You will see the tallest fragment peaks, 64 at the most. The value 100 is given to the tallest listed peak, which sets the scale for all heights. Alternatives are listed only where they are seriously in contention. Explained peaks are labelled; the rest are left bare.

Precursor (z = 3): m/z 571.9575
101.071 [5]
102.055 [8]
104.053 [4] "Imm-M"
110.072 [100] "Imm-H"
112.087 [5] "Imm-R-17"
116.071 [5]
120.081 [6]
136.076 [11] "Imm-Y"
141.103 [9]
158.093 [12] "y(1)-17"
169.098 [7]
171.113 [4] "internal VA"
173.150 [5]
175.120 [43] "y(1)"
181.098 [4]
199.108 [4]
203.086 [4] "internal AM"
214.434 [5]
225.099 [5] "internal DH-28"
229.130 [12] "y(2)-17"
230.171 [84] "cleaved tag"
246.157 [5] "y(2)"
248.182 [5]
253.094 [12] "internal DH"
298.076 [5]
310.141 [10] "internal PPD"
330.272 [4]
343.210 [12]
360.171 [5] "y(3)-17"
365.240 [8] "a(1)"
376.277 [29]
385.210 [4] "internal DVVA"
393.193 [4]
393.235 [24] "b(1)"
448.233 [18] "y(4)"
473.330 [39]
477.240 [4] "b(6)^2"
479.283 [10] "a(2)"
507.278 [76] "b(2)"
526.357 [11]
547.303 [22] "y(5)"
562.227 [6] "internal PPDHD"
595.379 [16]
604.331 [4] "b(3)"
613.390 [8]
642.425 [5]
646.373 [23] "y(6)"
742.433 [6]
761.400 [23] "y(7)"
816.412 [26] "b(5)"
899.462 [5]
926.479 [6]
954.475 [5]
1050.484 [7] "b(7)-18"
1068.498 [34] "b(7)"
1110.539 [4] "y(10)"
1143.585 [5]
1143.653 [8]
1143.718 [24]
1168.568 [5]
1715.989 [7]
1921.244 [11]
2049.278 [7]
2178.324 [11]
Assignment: (tmt)-YNPPDHDVVAMAR (very high, 99%)
Chemical formula: C72[13C]4H117N20[15N]O22S
Explained intensity: 67%
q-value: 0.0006
Protein's organism: Homo sapiens
Order taken from the database: P4-D5, A10-M11

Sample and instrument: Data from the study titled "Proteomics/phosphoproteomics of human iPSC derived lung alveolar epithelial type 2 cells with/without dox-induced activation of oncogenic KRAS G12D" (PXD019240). The sample derives from Homo sapiens. Sample conditions: strain: iPSC line with NKX2-1 GFP and SFTPC tdTomato reporters; material: iPSC-derived alveolar epithelial type 2 cells; genotype: doxycycline-inducible KRAS G12D in AAVS1; extract: whole proteome; tmt mix: doxycycline vs vehicle. The proteins were cleaved with trypsin. The instrument in this experiment was Q Exactive HF-X. Processing: isotope clusters collapsed and converted to charge 1; other peaks left as measured.